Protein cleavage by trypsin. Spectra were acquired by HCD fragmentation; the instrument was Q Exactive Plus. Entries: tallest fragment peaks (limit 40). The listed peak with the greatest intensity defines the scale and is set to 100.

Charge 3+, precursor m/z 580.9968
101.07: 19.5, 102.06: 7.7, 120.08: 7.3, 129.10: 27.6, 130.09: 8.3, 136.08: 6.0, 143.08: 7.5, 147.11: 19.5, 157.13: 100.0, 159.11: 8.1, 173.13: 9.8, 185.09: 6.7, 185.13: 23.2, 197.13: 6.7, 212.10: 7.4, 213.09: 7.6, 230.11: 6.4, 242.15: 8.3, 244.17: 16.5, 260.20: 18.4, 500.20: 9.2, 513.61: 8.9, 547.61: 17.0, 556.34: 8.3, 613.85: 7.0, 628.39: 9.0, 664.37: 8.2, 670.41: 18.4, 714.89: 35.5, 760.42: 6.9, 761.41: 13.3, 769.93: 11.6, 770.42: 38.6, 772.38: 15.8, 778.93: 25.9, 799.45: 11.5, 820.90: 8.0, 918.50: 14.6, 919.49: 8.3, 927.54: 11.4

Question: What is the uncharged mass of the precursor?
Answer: In daltons, 1739.969, from (m/z − 1.00728) × 3.

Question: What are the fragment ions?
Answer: 147.11 [y(1)], 260.20 [y(2)], 670.41 [y(6)], 799.45 [y(7)], 927.54 [y(8)], 556.34 [y(10)^2+], 613.85 [y(11)^2+], 664.37 [y(12)^2+], 714.89 [y(13)^2+], 778.93 [y(14)^2+], 185.13 [b(2)], 129.10 [y(1)-H2O], 130.09 [y(1)-NH3], 769.93 [y(14)-H2O^2+], 770.42 [y(14)-NH3^2+], 157.13 [a(2)], 212.10 [int(QT-H2O)], 230.11 [int(QT)], 242.15 [int(IQ)], 101.07 [imm(Q)], 102.06 [imm(E)]

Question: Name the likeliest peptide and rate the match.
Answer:
1. AIQTTDALKEPLAELK, probability 0.99

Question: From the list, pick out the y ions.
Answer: y1, y2, y6, y7, y8, y10, y11, y12, y13 and y14.

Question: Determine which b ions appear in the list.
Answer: b2.